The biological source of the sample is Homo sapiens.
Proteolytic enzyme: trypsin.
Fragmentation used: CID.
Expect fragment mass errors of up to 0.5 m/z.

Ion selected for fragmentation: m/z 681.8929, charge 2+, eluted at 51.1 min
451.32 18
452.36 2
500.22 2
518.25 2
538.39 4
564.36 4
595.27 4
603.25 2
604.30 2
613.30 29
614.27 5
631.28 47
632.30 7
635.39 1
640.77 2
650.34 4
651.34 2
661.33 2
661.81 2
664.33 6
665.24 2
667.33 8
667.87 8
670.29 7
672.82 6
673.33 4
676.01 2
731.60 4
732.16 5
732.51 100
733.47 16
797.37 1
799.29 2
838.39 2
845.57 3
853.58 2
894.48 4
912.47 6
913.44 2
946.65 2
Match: TDAETLPALK(tmtpro) (0.99)
Calculated mass: 1361.7727 Da; Precursor mass error: -1.1 ppm; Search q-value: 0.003; Source protein: Bifunctional 3'-phosphoadenosine 5'-phosphosulfate synthase 1 (PAPSS1, O43252); Location: 249-258; Protein's organism: Homo sapiens; Observed mass: 1361.771 Da; Order not fixed by the main ion series: T1-A3, P7-A8
Interpreted peaks: 732.51 [y4] | 631.28 [b6] | 613.30 [b6-H2O] | 451.32 [y1] | 733.47 [y4 isotope] | 632.30 [b6 isotope] | 912.47 [b9] | 614.27 [b6-H2O isotope] | 894.48 [b9-H2O] | 564.36 [y2] | 538.39 [y7^2+] | 845.57 [y5] | 518.25 [b5] | 603.25 [a6] | 946.65 [y6] | 913.44 [b9 isotope] | 452.36 [y1 isotope] | 500.22 [b5-H2O]